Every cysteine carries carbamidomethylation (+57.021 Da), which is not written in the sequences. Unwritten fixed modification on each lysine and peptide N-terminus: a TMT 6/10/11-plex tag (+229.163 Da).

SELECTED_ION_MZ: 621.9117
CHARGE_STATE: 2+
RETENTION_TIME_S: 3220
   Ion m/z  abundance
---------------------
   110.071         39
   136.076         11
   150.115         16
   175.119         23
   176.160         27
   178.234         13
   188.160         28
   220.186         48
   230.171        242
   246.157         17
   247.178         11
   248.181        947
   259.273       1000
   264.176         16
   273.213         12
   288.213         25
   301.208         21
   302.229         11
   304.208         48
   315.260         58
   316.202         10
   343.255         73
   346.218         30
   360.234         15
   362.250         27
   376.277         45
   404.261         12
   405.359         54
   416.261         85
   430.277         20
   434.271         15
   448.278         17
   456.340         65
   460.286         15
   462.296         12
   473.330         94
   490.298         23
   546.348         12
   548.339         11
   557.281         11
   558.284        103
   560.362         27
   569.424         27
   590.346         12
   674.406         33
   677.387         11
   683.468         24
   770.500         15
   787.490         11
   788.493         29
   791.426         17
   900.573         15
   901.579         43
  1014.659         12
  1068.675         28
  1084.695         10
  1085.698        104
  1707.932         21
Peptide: ILINSPK (probable)
Precursor mass error: -2.0 ppm | Share of listed intensity explained: 19% | Backbone bonds with an ion: 6 of 6 | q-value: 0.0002 | From protein: 2,3-bisphosphoglycerate-independent phosphoglycerate mutase (gpmI, P39773) | Position in protein: 358-364 | Protein's organism: Bacillus subtilis | Residues the ladder does not order: none
Peak annotations:
* 376.277 = y1
* 473.330 = y2
* 560.362 = y3
* 674.406 = y4
* 787.490 = y5
* 900.573 = y6
* 343.255 = b1
* 456.340 = b2
* 569.424 = b3
* 683.468 = b4
* 770.500 = b5
* 315.260 = a1
* 230.171 = whole tag

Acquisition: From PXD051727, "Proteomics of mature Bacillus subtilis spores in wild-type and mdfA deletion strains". Material from Bacillus subtilis PY79 was analysed. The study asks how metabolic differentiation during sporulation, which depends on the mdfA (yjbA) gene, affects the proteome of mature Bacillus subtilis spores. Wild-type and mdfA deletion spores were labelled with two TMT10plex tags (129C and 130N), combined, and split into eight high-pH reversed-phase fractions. Recorded for this sample: strain: PY79; material: mature spores; extract: high pH reversed-phase peptide fraction; fraction: 8. Cleavage enzyme: trypsin. Instrument for these spectra: Orbitrap Fusion.